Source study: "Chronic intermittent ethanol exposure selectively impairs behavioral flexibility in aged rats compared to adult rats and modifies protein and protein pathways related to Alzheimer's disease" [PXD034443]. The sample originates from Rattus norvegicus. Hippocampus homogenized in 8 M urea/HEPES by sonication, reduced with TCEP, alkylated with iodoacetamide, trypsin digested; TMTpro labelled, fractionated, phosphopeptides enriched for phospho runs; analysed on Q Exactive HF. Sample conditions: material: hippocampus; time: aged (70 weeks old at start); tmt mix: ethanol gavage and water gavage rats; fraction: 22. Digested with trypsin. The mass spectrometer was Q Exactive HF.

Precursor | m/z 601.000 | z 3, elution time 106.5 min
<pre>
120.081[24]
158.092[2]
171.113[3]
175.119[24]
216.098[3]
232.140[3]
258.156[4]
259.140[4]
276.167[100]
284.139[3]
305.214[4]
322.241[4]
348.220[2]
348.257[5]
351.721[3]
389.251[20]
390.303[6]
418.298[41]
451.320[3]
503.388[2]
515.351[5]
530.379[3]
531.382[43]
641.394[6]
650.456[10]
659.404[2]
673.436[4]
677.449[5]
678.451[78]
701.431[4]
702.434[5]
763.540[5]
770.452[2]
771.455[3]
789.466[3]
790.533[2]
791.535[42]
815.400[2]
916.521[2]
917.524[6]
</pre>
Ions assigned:
mz,ion
175.119,y1 +R
276.167,y2 +T
389.251,y3 +I
418.298,b1 +(tmtpro)-L
531.382,b2 +L
678.451,b3 +F
791.535,b4 +L
158.092,y1-17
258.156,y2-18
259.140,y2-17
390.303,a1
503.388,a2
650.456,a3
763.540,a4
171.113,internal LG
120.081,imm F
305.214,intact tag
Proposed peptide: (tmtpro)-LLFLLGADGGC(triox)ITR
Reliability: 80%
Neutral mass: 1799.978 Da